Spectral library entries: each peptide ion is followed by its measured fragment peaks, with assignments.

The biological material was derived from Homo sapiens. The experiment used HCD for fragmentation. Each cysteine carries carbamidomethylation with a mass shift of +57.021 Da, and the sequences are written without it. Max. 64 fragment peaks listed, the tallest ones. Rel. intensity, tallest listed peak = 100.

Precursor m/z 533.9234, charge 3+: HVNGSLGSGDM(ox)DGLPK
110.072; 14 (H immonium) | 129.103; 9 (y1-H2O) | 130.088; 6 (y1-NH3) | 136.077; 9 | 145.062; 6 (GS internal) |
147.114; 11 (y1) | 149.046; 6 | 167.057; 28 | 182.082; 6 | 197.130; 6 |
209.141; 10 (a2) | 215.141; 14 | 221.085; 12 | 225.045; 43 | 226.156; 9 (y2-H2O) |
234.124; 3 | 237.136; 21 (b2) | 239.096; 100 | 244.167; 73 (y2) | 282.158; 7 |
284.012; 3 | 295.105; 18 | 296.162; 3 | 299.064; 34 | 299.099; 3 |
313.027; 14 | 313.115; 9 | 333.170; 6 (b7++) | 355.072; 7 | 357.250; 3 (y3) |
369.125; 11 | 408.202; 6 (b4) | 414.273; 14 (y4) | 424.697; 6 (y8++) | 464.961; 9 |
468.211; 3 (y9++) | 477.224; 36 (b5-H2O) | 478.221; 9 | 487.720; 8 (y10-H2O++) | 495.234; 45 (b5) |
529.300; 8 (y5) | 551.332; 17 | 580.323; 8 (a6) | 584.743; 3 (b12-H2O++) | 590.313; 11 (b6-H2O) |
591.307; 3 | 608.320; 19 (b6) | 612.348; 6 | 665.343; 22 (b7) | 676.341; 10 (y6) |
698.386; 6 | 727.367; 3 (y7-CH4SO) | 743.442; 6 | 784.389; 3 (y8-CH4SO) | 791.354; 11 (y7) |
792.385; 3 | 826.440; 9 | 827.448; 10 | 848.383; 19 (y8) | 883.465; 6 |
928.441; 6 (y10-CH4SO) | 935.418; 9 (y9) | 974.433; 7 (y10-H2O) | 992.445; 14 (y10)
How sure: 0.99

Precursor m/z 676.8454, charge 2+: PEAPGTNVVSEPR
155.082; 1 (PG internal) | 175.119; 2 (y1) | 199.109; 20 (a2) | 227.103; 60 (b2) | 255.145; 1 (y2-NH3) |
272.173; 26 (y2) | 294.952; 7 | 298.141; 53 (b3) | 331.198; 3 | 356.887; 1 |
370.173; 2 (PGTN internal) | 374.892; 1 | 401.215; 2 (y3) | 452.217; 2 (b5) | 453.857; 1 |
469.245; 4 (PGTNV internal) | 488.246; 7 (y4) | 519.275; 6 (y10-H2O++) | 528.280; 37 (y10++) | 554.791; 3 (y11-H2O++) |
563.798; 28 (y11++) | 568.312; 2 (PGTNVV internal) | 572.951; 1 | 587.318; 13 (y5) | 623.742; 1 |
667.839; 3 (p-H2O++) | 668.341; 5 (p-H2O++ iso1) | 686.386; 7 (y6) | 749.352; 1 (b8-NH3) | 766.376; 3 (b8) |
784.387; 1 | 800.425; 10 (y7) | 855.422; 2 | 865.442; 1 (b9) | 887.443; 10 |
901.475; 5 (y8) | 958.500; 13 (y9) | 972.542; 2 | 1037.545; 3 (y10-H2O) | 1038.526; 3 (y10-NH3) |
1055.550; 100 (y10) | 1126.595; 24 (y11) | 1255.632; 8 (y12)
How sure: 0.99

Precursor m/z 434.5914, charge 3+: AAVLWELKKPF
115.087; 100 (a2) | 120.081; 17 (F immonium) | 129.102; 60 | 130.065; 7 | 132.080; 7 |
133.086; 7 | 136.075; 4 | 141.102; 23 | 143.081; 59 (b2) | 143.118; 22 (AV-CO internal) |
158.060; 3 | 159.091; 47 (W immonium) | 170.059; 4 | 171.112; 16 (AV internal) | 175.118; 3 |
185.164; 46 (VL-CO internal) | 187.086; 8 | 197.128; 9 | 208.952; 4 | 210.949; 11 |
212.946; 3 | 213.159; 17 (VL internal) | 216.101; 4 | 226.154; 4 (KP internal) | 242.149; 8 (b3) |
242.186; 25 (LK internal) | 257.196; 18 (KK internal) | 263.138; 58 (y2) | 272.175; 18 (LW-CO internal) | 284.196; 5 (AVL internal) |
288.133; 4 (WE-CO internal) | 299.101; 4 | 300.170; 23 (LW internal) | 316.128; 20 (WE internal) | 316.711; 3 (y5++) |
322.915; 3 | 370.280; 11 (LKK internal) | 371.228; 4 (ELK internal) | 372.225; 5 (y6-H2O++) | 391.233; 21 (y3) |
399.238; 4 (VLW internal) | 417.258; 5 | 429.212; 18 (LWE internal) | 465.757; 11 (y7-NH3++) | 474.270; 53 (y7++) |
481.313; 8 | 499.323; 12 (ELKK internal) | 500.334; 3 | 519.327; 11 (y4) | 528.279; 7 (VLWE internal) |
530.812; 45 (y8++) | 542.293; 4 (LWEL internal) | 557.310; 3 (WELK internal) | 580.345; 26 (y9++) | 615.865; 8 (y10++) |
627.383; 4 | 632.410; 17 (y5) | 685.402; 17 | 743.441; 8 (y6-H2O) | 761.453; 23 (y6) |
798.484; 4 | 897.556; 4 | 947.531; 16 (y7) | 1060.615; 3 (y8)
How sure: 0.99